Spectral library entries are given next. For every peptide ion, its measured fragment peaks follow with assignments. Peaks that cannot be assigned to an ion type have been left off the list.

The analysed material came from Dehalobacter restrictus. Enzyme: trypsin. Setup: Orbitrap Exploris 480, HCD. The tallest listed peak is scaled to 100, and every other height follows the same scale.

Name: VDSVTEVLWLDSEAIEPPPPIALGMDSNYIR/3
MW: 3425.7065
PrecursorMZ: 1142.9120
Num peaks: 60
157.133 2 internal AI-CO
159.092 2 imm(W)
167.118 5 internal PP-CO
175.119 5 y1
185.128 2 internal AI
195.113 8 internal PP
215.103 3 b2
217.082 2 internal SE
243.134 2 internal IE
282.181 2 internal PIA
284.124 6 b3-H2O
288.119 3 internal SEA
300.172 3 internal LW
302.135 4 b3
308.197 2 internal PPI
314.172 2 internal EAI
330.166 4 internal VTE
332.108 2 internal DSE
342.203 1 internal EVL
373.208 2 a4
379.234 3 internal PPIA
383.193 4 b4-H2O
401.204 3 b4
403.146 5 internal DSEA
405.250 3 internal PPPI
417.198 2 internal SVTE
443.247 2 internal TEVL
476.287 3 internal PPPIA
484.244 2 b5-H2O
492.317 2 internal PPIAL
502.303 4 internal PPPPI
528.279 2 internal EVLW
573.340 3 internal PPPPIA
589.372 2 internal PPPIAL
613.282 9 b6-H2O
631.292 11 b6
652.341 14 y5
675.348 5 y12++
712.349 7 b7-H2O
723.873 68 y13++
730.361 10 b7
767.368 3 y6
772.400 47 y14++
820.926 100 y15++
825.435 6 b8-H2O
843.443 9 b8
898.408 3 y7
955.429 18 y8
1011.514 4 b9-H2O
1029.525 8 b9
1068.514 10 y9
1139.551 11 y10
1252.634 3 y11
1257.632 2 b11
1349.688 14 y12
1446.740 24 y13
1526.747 2 b14-H2O
1543.792 15 y14
1640.845 36 y15
1769.889 4 y16
Match probability: 99%

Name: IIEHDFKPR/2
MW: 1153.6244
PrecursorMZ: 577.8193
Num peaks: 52
110.071 33 imm(H)
112.087 2 imm(R-NH3)
157.108 2 y1-H2O
158.092 2 y1-NH3
175.119 18 y1
199.180 80 a2
215.139 4 internal IE-CO
227.176 27 b2
239.114 4 internal EH-CO
243.134 5 internal IE
249.098 11 internal EH-H2O
253.093 12 internal HD
255.145 5 y2-NH3
267.109 14 internal EH
272.172 28 y2
276.171 1 internal FK
356.218 2 b3
364.125 10 internal EHD-H2O
380.193 4 internal IEH
382.135 9 internal EHD
383.240 1 y3-NH3
391.208 3 y6-H2O++
391.701 2 y6-NH3++
400.160 2 internal HDF
400.214 82 y6++
400.264 13 y3
455.730 37 y7-H2O++
464.735 38 y7++
465.281 5 a4
493.276 4 b4
495.219 3 internal IEHD
512.270 2 y8-H2O++
512.769 2 y8-NH3++
521.277 40 y8++
528.256 3 internal HDFK
529.203 3 internal EHDF
530.309 4 y4-NH3
547.335 65 y4
568.813 3 parent-H2O++
608.303 9 b5
644.352 2 y5-H2O
645.335 5 y5-NH3
662.361 73 y5
727.376 1 a6
755.368 3 b6
781.411 1 y6-H2O
782.396 3 y6-NH3
799.420 58 y6
883.466 2 b7
910.452 11 y7-H2O
928.462 100 y7
1041.547 13 y8
Match probability: 99%

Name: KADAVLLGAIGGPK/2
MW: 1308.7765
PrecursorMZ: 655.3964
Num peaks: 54
127.087 1 internal GP-CO
129.102 82 y1-H2O
147.113 4 y1
155.082 2 internal GP
171.114 2 internal AV
172.145 4 a2
182.129 6 b2-H2O
183.113 5 b2-NH3
187.071 3 internal AD
200.139 15 b2
226.155 8 y2-H2O
242.151 2 internal LGA
244.166 19 y2
258.109 7 internal ADA
284.198 2 internal AVL
286.140 6 internal DAV
287.172 1 a3
297.156 9 b3-H2O
298.139 6 b3-NH3
301.187 19 y3
315.167 23 b3
340.199 3 y4-H2O
341.182 2 y4-NH3
355.233 4 internal LLGA
357.177 7 internal ADAV
358.209 53 y4
368.192 4 b4-H2O
369.176 6 b4-NH3
386.203 14 b4
399.224 6 internal DAVL
457.277 26 a5
467.261 4 b5-H2O
468.244 4 b5-NH3
471.293 19 y5
485.272 28 b5
542.330 11 y6
570.362 10 a6
580.345 2 b6-H2O
581.334 2 b6-NH3
598.357 18 b6
599.351 78 y7
646.391 4 parent-H2O++
646.886 9 parent-NH3++
712.435 69 y8
768.460 3 b8
825.519 100 y9
839.497 7 b9
924.587 38 y10
952.580 2 b10
995.625 32 y11
1009.598 1 b11
1066.624 5 b12
1110.651 48 y12
1181.688 46 y13
Match probability: 99%

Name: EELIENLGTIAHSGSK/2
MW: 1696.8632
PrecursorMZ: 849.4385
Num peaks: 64
110.071 3 imm(H)
129.102 5 y1-H2O
130.086 2 y1-NH3
147.113 5 y1
199.181 13 internal LI-CO
200.139 2 internal NL-CO
215.139 4 internal TI
227.176 9 internal LI
228.135 2 internal NL
231.098 16 a2
234.145 2 y2
241.082 14 b2-H2O
243.134 12 internal EL
244.093 4 internal EN
259.093 93 b2
291.167 7 y3
339.166 2 internal IEN-H2O
344.182 2 a3
354.166 33 b3-H2O
356.218 7 internal ELI
357.177 11 internal IEN
372.176 76 b3
378.198 25 y4
457.265 6 a4
467.250 13 b4-H2O
470.261 6 internal LIEN
485.261 12 b4
497.244 5 y5-H2O
515.257 37 y5
542.791 2 y11++
568.285 5 y6-H2O
586.294 42 y6
596.293 5 b5-H2O
598.307 4 y12-H2O++
607.312 7 y12++
614.303 6 b5
655.344 2 y13-NH3++
663.855 6 y13++
681.367 3 y7-H2O
699.378 17 y7
710.337 3 b6-H2O
711.325 7 b6-NH3
711.884 3 y14-NH3++
720.396 5 y14++
728.346 6 b6
782.417 2 y8-H2O
800.426 16 y8
823.419 7 b7-H2O
839.437 14 y9-H2O
841.430 10 b7
857.446 100 y9
952.521 4 y10-H2O
970.531 31 y10
981.490 2 b9-H2O
1066.567 6 y11-H2O
1067.550 10 y11-NH3
1084.574 54 y11
1095.556 2 b10-NH3
1195.605 21 y12-H2O
1213.617 82 y12
1308.688 3 y13-H2O
1309.683 4 y13-NH3
1326.702 24 y13
1439.786 5 y14
Match probability: 99%

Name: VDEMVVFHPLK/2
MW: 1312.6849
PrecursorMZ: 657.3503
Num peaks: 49
110.071 30 imm(H)
120.081 37 imm(F)
129.102 13 y1-H2O
130.086 8 y1-NH3
147.113 28 y1
183.149 10 internal PL-CO
187.108 40 a2
199.144 4 internal VV
203.121 7 internal MV-CO
211.144 11 internal PL
215.103 100 b2
217.082 8 internal DE-CO
231.116 7 internal MV
233.096 16 internal EM-CO
235.119 13 internal HP
245.077 40 internal DE
257.140 8 internal FH-CO
260.198 9 y2
261.091 20 internal EM
285.135 11 internal FH
316.151 6 a3
326.135 7 b3-H2O
339.239 6 y3-H2O
342.147 5 internal EMV-H2O
344.145 97 b3
348.203 4 internal HPL
357.250 94 y3
360.159 5 internal EMV
376.118 32 internal DEM
384.203 36 internal VFH
447.190 5 a4
457.175 6 b4-H2O
459.227 4 internal EMVV
475.186 39 b4
476.298 29 y4-H2O
483.271 23 internal VVFH
494.308 30 y4
495.271 3 internal FHPL
541.297 7 y9-H2O++
546.259 6 a5
556.242 3 b5-H2O
574.254 15 b5
641.377 45 y5
740.445 87 y6
839.513 66 y7
970.554 38 y8
1081.584 5 y9-H2O
1099.597 22 y9
1214.624 28 y10
Match probability: 99%